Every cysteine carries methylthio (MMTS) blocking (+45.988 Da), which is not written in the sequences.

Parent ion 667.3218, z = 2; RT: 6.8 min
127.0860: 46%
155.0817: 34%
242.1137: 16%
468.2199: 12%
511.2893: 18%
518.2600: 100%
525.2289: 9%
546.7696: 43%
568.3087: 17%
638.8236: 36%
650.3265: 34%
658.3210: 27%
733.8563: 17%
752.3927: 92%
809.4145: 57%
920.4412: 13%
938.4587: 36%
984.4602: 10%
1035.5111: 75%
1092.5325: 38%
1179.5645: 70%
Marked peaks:
650.3265 y(5)
1092.5325 y(9)
546.7696 y(9)++
1179.5645 y(10) +S
155.0817 b(2) +GP
242.1137 b(3) +S
127.0860 a(2)
658.3210 p-H2O++
Best candidate: GPSVEDVEQAFR, probability 90%
Elemental formula: C57H88N16O21 | Theoretical neutral mass: 1332.6310 Da | Precursor error: -1.5 ppm | Bond coverage: 3 of 11 | Source protein: Midasin (MDN1, Q12019) | Location: 3909-3920 | Observed mass: 1332.629 Da | Residues the ladder does not order: G1-P2, V4-V7, E8-R12

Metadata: The sample was prepared from Saccharomyces cerevisiae. The study compares the probiotic properties of two Saccharomyces cerevisiae strains with a commercial probiotic yeast (S. boulardii) and characterises their extracellular vesicles. The vesicles were isolated by multistep filtration and their protein cargo was profiled by LC-MS/MS to find extracellular vesicle marker proteins. Recorded for this sample: material: extracellular vesicles. Proteins were proteolysed with trypsin. Note that the instrument was Q Exactive.